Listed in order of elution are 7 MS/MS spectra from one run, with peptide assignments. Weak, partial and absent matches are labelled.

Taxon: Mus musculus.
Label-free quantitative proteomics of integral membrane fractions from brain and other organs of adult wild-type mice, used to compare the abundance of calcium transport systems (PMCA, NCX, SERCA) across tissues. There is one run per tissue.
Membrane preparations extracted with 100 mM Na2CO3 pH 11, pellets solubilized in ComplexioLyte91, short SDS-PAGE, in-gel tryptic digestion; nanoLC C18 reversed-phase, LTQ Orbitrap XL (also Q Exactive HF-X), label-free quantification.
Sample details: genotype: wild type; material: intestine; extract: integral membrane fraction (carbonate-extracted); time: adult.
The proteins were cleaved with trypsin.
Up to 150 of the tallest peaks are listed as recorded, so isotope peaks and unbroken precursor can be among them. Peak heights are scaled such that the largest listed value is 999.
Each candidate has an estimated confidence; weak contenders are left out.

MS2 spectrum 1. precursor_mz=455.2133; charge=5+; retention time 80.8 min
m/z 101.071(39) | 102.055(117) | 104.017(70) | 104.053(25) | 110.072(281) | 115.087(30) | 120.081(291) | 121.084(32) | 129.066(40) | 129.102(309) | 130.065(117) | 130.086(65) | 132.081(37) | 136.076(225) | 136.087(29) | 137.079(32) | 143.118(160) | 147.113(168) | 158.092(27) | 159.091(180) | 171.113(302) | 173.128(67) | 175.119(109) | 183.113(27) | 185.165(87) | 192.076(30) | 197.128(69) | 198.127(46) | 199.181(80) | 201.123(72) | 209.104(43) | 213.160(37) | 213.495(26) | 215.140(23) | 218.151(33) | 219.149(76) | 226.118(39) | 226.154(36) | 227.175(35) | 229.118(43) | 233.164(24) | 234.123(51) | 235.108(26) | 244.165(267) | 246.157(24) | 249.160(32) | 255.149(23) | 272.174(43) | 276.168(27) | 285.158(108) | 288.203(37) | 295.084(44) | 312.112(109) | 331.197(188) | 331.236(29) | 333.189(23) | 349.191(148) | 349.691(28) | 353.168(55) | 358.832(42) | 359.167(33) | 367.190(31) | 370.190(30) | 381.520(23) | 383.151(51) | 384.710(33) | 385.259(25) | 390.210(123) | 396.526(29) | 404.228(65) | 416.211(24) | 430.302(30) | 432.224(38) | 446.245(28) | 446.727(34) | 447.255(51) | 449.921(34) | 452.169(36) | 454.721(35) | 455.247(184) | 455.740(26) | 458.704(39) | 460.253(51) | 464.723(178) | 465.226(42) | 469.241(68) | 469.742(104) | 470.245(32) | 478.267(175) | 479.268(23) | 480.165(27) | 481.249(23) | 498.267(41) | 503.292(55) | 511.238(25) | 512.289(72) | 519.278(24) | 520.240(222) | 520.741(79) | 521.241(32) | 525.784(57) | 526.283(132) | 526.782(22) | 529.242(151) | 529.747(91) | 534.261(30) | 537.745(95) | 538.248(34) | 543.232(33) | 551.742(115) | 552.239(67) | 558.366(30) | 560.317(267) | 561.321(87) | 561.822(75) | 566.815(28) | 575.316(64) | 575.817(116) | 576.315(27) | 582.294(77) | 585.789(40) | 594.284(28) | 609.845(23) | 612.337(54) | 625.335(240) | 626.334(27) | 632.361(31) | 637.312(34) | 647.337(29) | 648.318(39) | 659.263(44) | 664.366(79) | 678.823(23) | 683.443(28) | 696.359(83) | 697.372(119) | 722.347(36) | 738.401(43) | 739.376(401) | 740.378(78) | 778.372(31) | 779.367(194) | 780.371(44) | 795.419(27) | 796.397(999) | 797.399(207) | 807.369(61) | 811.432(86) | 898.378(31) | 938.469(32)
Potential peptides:
#1 C(pam)HAFEKEWIEC(cam)AHGIGGTR (confidence 70%)
#2 something else (confidence 30%)
Neutral mass: 2271.030 Da
Interpreted peaks:
y1	175.119
y2	276.168
y3	333.189
y4	390.210
y5	503.292
y6	560.317
y7	697.372
y7^2	349.191
y8^2	384.710
y9^2	464.723
y10^2	529.242
y10^3	353.168
y11^2	585.789
y12^2	678.823
b2	312.112
b3	383.151
b3^2	192.076
b5	659.263
b7^2	458.704
b8^2	551.742
y1-NH3	158.092
y10-H2O^2	520.240
b7-H2O	898.378
b8-NH3^2	543.232
internal GIGG	285.158
immonium E	102.055
immonium H	110.072
immonium F	120.081
immonium W	159.091
immonium F isotope	121.084
y7^2 isotope	349.691
y9^2 isotope	465.226
y10-H2O^2 isotope	520.741
y10-H2O^2 2nd isotope	521.241
y10^2 isotope	529.747
b8^2 isotope	552.239
y6 isotope	561.321

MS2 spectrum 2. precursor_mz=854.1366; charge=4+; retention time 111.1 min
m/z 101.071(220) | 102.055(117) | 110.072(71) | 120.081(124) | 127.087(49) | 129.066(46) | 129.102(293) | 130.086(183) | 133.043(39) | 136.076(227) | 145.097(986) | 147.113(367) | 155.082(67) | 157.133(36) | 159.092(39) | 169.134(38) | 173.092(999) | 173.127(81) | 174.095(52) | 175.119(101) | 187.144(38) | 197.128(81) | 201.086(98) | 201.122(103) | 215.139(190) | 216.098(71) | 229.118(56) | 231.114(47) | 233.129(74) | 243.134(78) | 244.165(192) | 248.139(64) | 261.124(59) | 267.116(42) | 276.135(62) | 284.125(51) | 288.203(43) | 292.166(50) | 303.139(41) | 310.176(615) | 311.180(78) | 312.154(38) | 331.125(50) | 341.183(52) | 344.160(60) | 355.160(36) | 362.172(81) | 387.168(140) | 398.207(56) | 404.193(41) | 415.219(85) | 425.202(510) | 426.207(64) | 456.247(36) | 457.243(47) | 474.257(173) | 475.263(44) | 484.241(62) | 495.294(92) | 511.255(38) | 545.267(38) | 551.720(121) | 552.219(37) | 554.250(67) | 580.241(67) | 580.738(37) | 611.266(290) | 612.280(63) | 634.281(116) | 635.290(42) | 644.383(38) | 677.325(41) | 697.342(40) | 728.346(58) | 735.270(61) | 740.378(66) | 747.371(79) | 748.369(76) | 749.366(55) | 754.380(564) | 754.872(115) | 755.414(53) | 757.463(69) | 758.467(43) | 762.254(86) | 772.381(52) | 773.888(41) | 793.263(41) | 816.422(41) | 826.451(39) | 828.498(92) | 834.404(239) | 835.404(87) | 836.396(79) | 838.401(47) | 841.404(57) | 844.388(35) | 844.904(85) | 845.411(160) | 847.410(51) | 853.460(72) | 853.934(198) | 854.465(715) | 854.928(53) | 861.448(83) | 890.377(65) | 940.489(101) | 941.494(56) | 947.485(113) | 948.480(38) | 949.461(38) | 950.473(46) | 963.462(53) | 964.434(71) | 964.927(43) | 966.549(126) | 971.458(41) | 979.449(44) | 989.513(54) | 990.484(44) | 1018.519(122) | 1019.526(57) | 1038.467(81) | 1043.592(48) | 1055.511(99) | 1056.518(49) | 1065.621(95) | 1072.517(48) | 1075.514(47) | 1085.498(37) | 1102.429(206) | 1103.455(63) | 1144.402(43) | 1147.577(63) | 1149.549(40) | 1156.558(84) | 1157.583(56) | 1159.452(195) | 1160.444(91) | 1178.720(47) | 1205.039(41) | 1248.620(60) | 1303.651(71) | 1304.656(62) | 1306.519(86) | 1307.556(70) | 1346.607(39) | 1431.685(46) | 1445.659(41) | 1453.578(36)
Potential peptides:
#1 TAELSLDQFHDKTPYTIM(ox)FGPDKC(triox)GEDYK (confidence 35%)
#2 something else (confidence 65%)
Neutral mass: 3412.517 Da
Interpreted peaks:
y1	147.113
y2	310.176
y3	425.202
y4	554.250
y5	611.266
y6	762.254
y9	1102.429
y9^2	551.720
y10	1159.452
y11	1306.519
y12	1453.578
y20^2	1205.039
b2	173.092
b4	415.219
b20^2	1156.558
y1-H2O	129.102
y1-NH3	130.086
y2-H2O	292.166
b2-H2O	155.082
b3-H2O	284.125
b5-H2O	484.241
b8-NH3	841.404
a2	145.097
internal LS-CO	173.127
internal TI-CO	187.144
internal TI-H2O	197.128
internal AE	201.086
internal LS	201.122
internal TI	215.139
internal LD	229.118
internal PY-CO	233.129
internal EL	243.134
internal QF-CO	248.139
internal PY	261.124
internal QF	276.135
internal PDK	341.183
internal TPY-H2O	344.160
internal TPY	362.172
immonium Q	101.071
immonium E	102.055
immonium H	110.072
immonium F	120.081
immonium Y	136.076
b2 isotope	174.095
y2 isotope	311.180
y3 isotope	426.207
y9^2 isotope	552.219

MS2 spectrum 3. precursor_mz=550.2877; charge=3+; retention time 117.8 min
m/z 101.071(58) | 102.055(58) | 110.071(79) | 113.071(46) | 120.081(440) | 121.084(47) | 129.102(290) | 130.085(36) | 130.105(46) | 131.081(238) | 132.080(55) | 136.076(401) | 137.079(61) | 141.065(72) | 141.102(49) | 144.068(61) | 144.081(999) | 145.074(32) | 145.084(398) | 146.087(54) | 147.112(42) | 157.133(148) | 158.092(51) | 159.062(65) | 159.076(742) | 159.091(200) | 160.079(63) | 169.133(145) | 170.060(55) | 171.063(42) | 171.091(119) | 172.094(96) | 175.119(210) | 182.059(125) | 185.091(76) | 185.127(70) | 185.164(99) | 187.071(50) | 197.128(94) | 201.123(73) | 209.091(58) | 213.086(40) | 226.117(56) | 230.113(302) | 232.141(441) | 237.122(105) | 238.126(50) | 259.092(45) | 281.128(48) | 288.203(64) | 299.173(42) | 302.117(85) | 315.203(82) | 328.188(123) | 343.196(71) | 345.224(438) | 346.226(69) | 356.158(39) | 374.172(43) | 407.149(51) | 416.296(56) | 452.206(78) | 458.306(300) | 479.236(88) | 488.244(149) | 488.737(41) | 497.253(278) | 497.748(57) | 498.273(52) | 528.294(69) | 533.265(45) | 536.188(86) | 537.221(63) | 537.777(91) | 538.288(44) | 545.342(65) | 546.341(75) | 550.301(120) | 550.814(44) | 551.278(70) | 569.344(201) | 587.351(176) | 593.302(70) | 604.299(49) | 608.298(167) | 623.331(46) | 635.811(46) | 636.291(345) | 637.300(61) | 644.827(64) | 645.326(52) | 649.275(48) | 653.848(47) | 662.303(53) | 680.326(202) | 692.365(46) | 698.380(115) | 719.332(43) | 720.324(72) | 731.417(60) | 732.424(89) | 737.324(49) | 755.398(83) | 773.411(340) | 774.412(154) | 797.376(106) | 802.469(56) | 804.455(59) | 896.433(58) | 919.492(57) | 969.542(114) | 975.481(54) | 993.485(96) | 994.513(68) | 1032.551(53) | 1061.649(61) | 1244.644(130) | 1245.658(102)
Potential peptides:
#1 TGAIVDVPVGEELLGR with an aluminium ion in place of three protons (+23.958 Da); the site is not settled (confidence 90%)
Taxon: Mus musculus | Neutral mass: 1647.841 Da
Interpreted peaks:
y1	175.119
y2	232.141
y3	345.224
y4	458.306
y5	587.351
y7	797.376
y8	896.433
y9	993.485
y9^2	497.253
y11^2	604.299
b2	159.076
b3	230.113
b4	343.196
y1-NH3	158.092
y5-H2O	569.344
y9-H2O	975.481
y9-H2O^2	488.244
y9-NH3^2	488.737
y10-H2O^2	537.777
y12-H2O^2	644.827
b2-H2O	141.065
a2	131.081
a4	315.203
internal IVD	328.188
internal PVGE(al)	407.149
internal PVGE(al)E	536.188
internal PVGE(al)EL	649.275
immonium E	102.055
b2 isotope	160.079
y3 isotope	346.226
y12-H2O^2 isotope	645.326

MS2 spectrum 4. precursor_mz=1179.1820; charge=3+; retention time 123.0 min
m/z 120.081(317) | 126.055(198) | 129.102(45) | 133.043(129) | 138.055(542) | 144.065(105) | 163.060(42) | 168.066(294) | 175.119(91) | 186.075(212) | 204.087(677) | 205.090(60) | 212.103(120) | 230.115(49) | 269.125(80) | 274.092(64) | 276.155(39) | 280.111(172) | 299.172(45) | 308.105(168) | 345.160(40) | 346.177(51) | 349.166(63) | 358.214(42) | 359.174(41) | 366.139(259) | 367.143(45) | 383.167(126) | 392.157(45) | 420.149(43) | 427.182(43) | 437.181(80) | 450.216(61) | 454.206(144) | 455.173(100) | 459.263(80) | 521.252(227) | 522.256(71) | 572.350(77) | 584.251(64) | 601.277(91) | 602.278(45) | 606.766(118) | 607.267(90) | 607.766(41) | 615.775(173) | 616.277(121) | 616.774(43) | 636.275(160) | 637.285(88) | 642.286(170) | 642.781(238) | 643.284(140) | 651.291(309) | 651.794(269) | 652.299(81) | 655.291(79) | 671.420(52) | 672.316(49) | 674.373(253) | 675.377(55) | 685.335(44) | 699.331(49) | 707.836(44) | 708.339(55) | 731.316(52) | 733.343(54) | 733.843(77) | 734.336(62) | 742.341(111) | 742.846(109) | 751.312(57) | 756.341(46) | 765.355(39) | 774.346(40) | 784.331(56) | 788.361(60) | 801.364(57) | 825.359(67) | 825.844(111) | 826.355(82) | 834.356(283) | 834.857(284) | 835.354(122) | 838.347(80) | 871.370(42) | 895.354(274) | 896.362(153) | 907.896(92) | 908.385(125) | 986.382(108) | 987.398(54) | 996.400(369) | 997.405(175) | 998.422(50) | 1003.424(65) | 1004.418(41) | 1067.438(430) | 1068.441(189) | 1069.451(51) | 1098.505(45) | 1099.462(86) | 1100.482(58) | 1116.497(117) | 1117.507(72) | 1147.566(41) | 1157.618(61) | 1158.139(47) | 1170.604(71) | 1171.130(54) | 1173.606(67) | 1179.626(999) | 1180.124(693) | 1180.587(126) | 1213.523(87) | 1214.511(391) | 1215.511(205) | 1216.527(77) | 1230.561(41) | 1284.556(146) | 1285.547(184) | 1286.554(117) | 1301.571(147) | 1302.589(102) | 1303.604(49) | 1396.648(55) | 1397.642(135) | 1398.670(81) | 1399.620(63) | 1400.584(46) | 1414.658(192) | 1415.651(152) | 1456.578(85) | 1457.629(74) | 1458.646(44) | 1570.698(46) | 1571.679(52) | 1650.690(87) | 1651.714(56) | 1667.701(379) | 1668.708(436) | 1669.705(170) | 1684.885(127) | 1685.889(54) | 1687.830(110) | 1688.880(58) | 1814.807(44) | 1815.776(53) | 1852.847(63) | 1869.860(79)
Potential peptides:
#1 QTFTGHESDINAIC(cam)FFPNGNAFATGSDDATC(pam)R (confidence 90%)
PTMs: carbamidomethylation on C14 and propionamide on C31 | Taxon: Mus musculus | Neutral mass: 3534.524 Da | Order not fixed by the main ion series: Q1-T2, F3-H6, S8-D9, C14-F15, P17-G19
Interpreted peaks:
y1	175.119
y2	349.166
y3	450.216
y4	521.252
y5	636.275
y6	751.312
y7	838.347
y8	895.354
y9	996.400
y10	1067.438
y11	1214.511
y12	1285.547
y13	1399.620
y16	1667.701
y16^2	834.356
y17	1814.807
y17^2	907.896
b2	230.115
b6	672.316
b7	801.364
b9	1003.424
b10	1116.497
b11	1230.561
b11^2	615.775
b12	1301.571
b12^2	651.291
b13	1414.658
b13^2	707.836
y16-NH3	1650.690
y16-H2O^2	825.359
y16-NH3^2	825.844
y29-NH3^2	1571.679
b2-H2O	212.103
b3-H2O	359.174
b6-NH3	655.291
b7-NH3	784.331
b8-NH3	871.370
b9-NH3	986.382
b10-H2O	1098.505
b10-NH3	1099.462
b11-NH3	1213.523
b11-H2O^2	606.766
b12-NH3	1284.556
b12-H2O^2	642.286
b12-NH3^2	642.781
b13-H2O	1396.648
b13-NH3	1397.642
b13-NH3^2	699.331
internal PNG	269.125
internal C(cam)F-CO	280.111
internal INA	299.172
internal C(cam)F	308.105
internal AIC(cam)	345.160
internal PNGN	383.167
internal PNGNA	454.206
internal C(cam)FF	455.173
internal PNGNAF	601.277
immonium F	120.081
immonium C(cam)	133.043
y4 isotope	522.256
internal PNGNAF isotope	602.278
b11-H2O^2 isotope	607.267
b11-H2O^2 2nd isotope	607.766
b11^2 isotope	616.277
b11^2 2nd isotope	616.774
b12-NH3^2 isotope	643.284
b12^2 isotope	651.794
b12^2 2nd isotope	652.299
b13^2 isotope	708.339
y16^2 isotope	834.857
y16^2 2nd isotope	835.354
y8 isotope	896.362
y9 isotope	997.405
b9 isotope	1004.418
y10 isotope	1068.441
y10 2nd isotope	1069.451
b10 isotope	1117.507
y11 isotope	1215.511
y12 isotope	1286.554
b13 isotope	1415.651
y16 isotope	1668.708
y16 2nd isotope	1669.705

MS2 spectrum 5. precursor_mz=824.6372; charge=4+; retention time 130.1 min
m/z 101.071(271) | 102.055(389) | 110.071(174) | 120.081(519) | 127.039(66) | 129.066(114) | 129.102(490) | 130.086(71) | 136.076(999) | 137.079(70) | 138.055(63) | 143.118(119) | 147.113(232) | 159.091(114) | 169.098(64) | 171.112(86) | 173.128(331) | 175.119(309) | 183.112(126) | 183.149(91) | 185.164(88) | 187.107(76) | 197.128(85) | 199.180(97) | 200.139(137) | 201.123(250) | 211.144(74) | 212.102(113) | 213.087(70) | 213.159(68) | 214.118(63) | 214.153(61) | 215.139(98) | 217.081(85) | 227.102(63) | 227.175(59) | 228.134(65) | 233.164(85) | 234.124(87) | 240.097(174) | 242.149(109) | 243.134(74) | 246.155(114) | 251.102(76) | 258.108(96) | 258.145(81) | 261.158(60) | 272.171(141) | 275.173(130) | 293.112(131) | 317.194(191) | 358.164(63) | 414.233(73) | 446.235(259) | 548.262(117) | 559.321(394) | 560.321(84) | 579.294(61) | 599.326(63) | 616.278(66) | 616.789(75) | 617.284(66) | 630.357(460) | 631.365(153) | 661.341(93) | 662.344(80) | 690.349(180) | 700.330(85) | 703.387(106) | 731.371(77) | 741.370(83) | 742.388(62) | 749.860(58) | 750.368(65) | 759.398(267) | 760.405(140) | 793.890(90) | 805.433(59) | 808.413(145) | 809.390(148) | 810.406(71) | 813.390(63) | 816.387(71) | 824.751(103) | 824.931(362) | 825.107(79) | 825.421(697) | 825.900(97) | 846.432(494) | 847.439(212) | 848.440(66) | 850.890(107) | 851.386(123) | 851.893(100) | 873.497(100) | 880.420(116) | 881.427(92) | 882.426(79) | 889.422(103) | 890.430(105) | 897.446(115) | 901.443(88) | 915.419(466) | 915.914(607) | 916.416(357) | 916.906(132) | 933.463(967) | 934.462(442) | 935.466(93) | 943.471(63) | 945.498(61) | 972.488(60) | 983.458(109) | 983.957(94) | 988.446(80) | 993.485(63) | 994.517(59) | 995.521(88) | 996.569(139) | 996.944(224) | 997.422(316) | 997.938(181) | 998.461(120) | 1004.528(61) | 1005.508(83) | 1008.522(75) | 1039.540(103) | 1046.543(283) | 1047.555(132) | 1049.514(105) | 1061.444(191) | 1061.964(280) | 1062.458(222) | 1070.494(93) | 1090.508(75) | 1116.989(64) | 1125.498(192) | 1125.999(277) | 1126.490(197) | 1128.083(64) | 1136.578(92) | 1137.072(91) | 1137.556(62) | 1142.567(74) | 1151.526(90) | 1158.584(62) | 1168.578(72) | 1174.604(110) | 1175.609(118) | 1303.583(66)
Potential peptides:
#1 AKVDEFPLC(pam)GHMVSDEYEQLSSEALEAAR (confidence 65%)
#2 something else (confidence 35%)
Neutral mass: 3294.520 Da
Interpreted peaks:
y1	175.119
y2	246.155
y3	317.194
y4	446.235
y5	559.321
y6	630.357
y7	759.398
y8	846.432
y9	933.463
y10	1046.543
y11	1174.604
y23^2	1303.583
b2	200.139
b4	414.233
b6	690.349
b12^2	700.330
b13^2	749.860
b15^2	850.890
b16^2	915.419
b17^2	996.944
b19^2	1125.498
y11-NH3^2	579.294
b2-NH3	183.112
b17-NH3^2	988.446
b19-NH3^2	1116.989
internal VS-H2O	169.098
internal LS-CO	173.128
internal PL-CO	183.149
internal VS	187.107
internal LS	201.123
internal PL	211.144
internal QL-CO	214.153
internal LE-CO	215.139
internal SE	217.081
internal EQ-H2O	240.097
internal QL	242.149
internal LE	243.134
internal EQ	258.108
internal EY	293.112
immonium Q	101.071
immonium E	102.055
immonium H	110.071
immonium F	120.081
immonium Y	136.076
immonium Y isotope	137.079
y5 isotope	560.321
y6 isotope	631.365
b13^2 isotope	750.368
y7 isotope	760.405
y8 isotope	847.439
y8 2nd isotope	848.440
b15^2 isotope	851.386
b15^2 2nd isotope	851.893
b16^2 isotope	915.914
b16^2 2nd isotope	916.416
y9 isotope	934.462
y9 2nd isotope	935.466
y10 isotope	1047.555
b19^2 isotope	1125.999
y11 isotope	1175.609

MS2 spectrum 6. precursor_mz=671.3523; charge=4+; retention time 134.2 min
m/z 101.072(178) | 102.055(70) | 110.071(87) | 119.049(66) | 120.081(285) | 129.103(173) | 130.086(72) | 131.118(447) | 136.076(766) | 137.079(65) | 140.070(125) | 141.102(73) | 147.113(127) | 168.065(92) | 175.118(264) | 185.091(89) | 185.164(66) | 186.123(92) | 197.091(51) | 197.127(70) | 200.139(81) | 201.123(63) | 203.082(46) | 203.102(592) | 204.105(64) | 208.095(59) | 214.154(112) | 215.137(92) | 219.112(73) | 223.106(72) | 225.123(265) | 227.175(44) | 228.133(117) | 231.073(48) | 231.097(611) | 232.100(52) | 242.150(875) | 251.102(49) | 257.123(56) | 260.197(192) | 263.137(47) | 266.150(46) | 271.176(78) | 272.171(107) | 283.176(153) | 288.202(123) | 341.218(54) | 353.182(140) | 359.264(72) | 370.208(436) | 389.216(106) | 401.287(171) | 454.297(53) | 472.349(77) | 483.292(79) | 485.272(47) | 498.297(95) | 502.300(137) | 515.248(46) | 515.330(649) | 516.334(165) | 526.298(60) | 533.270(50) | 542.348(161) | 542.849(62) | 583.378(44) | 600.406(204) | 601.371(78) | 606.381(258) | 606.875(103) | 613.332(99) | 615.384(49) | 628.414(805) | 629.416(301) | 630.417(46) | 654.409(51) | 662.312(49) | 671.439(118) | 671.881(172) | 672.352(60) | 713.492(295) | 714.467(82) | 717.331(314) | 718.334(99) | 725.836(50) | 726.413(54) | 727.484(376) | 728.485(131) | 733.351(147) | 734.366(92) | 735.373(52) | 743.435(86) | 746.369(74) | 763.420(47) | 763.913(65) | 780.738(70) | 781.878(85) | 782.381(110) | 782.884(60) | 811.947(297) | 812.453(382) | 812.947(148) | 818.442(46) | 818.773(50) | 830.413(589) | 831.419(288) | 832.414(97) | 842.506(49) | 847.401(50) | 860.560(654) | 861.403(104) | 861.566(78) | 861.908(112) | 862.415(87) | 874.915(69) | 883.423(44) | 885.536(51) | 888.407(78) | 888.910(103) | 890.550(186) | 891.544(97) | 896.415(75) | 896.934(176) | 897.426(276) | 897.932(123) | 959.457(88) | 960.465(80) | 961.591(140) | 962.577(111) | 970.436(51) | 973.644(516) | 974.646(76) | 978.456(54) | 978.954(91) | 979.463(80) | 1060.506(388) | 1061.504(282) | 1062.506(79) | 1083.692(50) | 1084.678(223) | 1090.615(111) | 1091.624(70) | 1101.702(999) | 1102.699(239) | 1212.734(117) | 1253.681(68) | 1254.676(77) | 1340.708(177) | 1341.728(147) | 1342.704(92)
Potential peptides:
#1 TEISFRPNDPK(cam)SYEAYVLNIIR (confidence 70%)
#2 something else (confidence 30%)
Neutral mass: 2681.380 Da
Interpreted peaks:
y1	175.118
y2	288.202
y3	401.287
y4	515.330
y5	628.414
y6	727.484
y7	890.550
y8	961.591
y9	1090.615
y10	1253.681
y11	1340.708
y12^2	763.420
y13^2	811.947
b2	231.097
b9	1060.506
b14^2	861.403
b15^2	896.934
b16^2	978.456
y2-NH3	271.176
y4-NH3	498.297
b15-NH3^2	888.407
a2	203.102
internal LNI	341.218
internal PK(cam)S	370.208
internal PK(cam)SY	533.270
internal PK(cam)SYE	662.312
internal PK(cam)SYEA	733.351
immonium E	102.055
immonium F	120.081
immonium Y	136.076
immonium Y isotope	137.079
a2 isotope	204.105
b2 isotope	232.100
y4 isotope	516.334
y5 isotope	629.416
y5 2nd isotope	630.417
y6 isotope	728.485
y13^2 isotope	812.453
y13^2 2nd isotope	812.947
b14^2 isotope	861.908
b14^2 2nd isotope	862.415
b15-NH3^2 isotope	888.910
b16^2 isotope	978.954
b16^2 2nd isotope	979.463
b9 isotope	1061.504
b9 2nd isotope	1062.506
y9 isotope	1091.624
y10 isotope	1254.676

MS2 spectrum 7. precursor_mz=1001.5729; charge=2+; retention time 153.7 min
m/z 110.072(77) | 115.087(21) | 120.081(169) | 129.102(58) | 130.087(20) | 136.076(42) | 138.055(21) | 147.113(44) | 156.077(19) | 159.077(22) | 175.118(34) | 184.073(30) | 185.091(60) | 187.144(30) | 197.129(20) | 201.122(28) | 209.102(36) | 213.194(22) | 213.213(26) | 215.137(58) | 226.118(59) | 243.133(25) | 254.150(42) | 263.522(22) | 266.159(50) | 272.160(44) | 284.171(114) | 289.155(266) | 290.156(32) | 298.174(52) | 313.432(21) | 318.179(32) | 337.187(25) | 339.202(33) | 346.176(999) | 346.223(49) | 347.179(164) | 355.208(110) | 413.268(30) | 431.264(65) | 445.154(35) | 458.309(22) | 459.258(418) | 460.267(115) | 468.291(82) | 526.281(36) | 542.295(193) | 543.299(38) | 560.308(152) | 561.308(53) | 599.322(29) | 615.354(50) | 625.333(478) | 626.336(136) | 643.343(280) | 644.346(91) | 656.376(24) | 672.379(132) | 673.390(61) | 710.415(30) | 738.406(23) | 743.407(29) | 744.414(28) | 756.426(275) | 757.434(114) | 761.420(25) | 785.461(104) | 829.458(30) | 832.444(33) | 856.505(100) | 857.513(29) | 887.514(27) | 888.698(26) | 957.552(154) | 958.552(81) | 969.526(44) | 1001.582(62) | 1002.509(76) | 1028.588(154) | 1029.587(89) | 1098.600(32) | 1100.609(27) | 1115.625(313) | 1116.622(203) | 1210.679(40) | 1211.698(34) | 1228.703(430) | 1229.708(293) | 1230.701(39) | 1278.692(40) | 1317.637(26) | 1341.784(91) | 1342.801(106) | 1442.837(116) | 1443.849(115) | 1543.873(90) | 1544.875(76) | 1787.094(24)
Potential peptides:
#1 (fo)-LFGLTTILSATALGFLAHK (confidence 90%)
PTMs: formylation on the N-terminus | Taxon: Mus musculus | Neutral mass: 2001.131 Da | Order not fixed by the main ion series: L1-F2
Interpreted peaks:
y1	147.113
y2	284.171
y3	355.208
y4	468.291
y5	615.354
y6	672.379
y7	785.461
y8	856.505
y9	957.552
y10	1028.588
y11	1115.625
y12	1228.703
y13	1341.784
y14	1442.837
y15	1543.873
b2	289.155
b3	346.176
b4	459.258
b5	560.308
b8	887.514
y1-H2O	129.102
y1-NH3	130.087
y2-H2O	266.159
y11-NH3	1098.600
y12-H2O	1210.679
b5-H2O	542.295
b6-H2O	643.343
b7-H2O	756.426
a3	318.179
a4	431.264
internal SA	159.077
internal LT-CO	187.144
internal LT-H2O	197.129
internal LS	201.122
internal AH	209.102
internal LT	215.137
internal GLT-H2O	254.150
internal GLT	272.160
immonium H	110.072
immonium F	120.081
b2 isotope	290.156
b3 isotope	347.179
b5-H2O isotope	543.299
b5 isotope	561.308
b6-H2O isotope	644.346
b7-H2O isotope	757.434
y8 isotope	857.513
y9 isotope	958.552
y10 isotope	1029.587
y11 isotope	1116.622
y12 isotope	1229.708
y12 2nd isotope	1230.701
y14 isotope	1443.849
y15 isotope	1544.875